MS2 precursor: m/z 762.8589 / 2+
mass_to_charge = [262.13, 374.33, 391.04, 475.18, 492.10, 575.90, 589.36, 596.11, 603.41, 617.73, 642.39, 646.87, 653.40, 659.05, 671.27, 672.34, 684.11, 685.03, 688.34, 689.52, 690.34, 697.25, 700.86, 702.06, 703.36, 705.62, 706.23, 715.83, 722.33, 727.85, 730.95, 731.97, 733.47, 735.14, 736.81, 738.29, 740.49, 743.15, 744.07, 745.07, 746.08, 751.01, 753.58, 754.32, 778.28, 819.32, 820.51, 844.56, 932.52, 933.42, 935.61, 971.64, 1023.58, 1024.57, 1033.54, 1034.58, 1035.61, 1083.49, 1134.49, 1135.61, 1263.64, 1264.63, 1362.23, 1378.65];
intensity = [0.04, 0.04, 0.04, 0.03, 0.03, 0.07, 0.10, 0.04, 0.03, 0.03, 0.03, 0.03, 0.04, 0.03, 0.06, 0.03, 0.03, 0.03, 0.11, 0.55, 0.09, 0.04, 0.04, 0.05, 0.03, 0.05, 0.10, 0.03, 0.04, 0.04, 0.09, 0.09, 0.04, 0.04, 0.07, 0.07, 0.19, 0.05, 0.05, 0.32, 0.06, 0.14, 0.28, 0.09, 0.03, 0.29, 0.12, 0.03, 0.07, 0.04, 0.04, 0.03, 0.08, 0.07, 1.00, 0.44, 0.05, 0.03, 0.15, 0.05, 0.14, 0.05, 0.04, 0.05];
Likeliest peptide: NM[Oxidation]ETTLSEEDVIK
Match confidence: firm
Molecular formula: C62H105N15O27S; Theoretical neutral mass: 1523.7025 Da; Precursor mass error: +0.5 ppm; Explained intensity: 49%; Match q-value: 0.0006; Source protein: 4-coumarate--CoA ligase (KP509_36G025100, A0A8T2QBF9); Position in protein: 516-528; Order not fixed by the main ion series: N1-M2, S7-E8, E9-I12
Peak assignments: {"b2": 262.13, "b3": 391.04, "b4-NH3": 475.18, "b4": 492.10, "y5": 603.41, "b6-H2O": 688.34, "b6": 706.23, "precursor-H2O++": 753.58, "y7": 819.32, "y7 isotope": 820.51, "y8": 932.52, "y8 isotope": 933.42, "y9": 1033.54, "y9 isotope": 1034.58, "y10": 1134.49, "y10 isotope": 1135.61, "y11": 1263.64, "y11 isotope": 1264.63, "b12": 1378.65}

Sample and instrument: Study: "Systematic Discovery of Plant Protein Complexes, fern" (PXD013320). The sample originates from Ceratopteris richardii. Digestion of the proteins employed trypsin. Instrument = Orbitrap Fusion. Expect fragment mass errors of up to 0.5 m/z.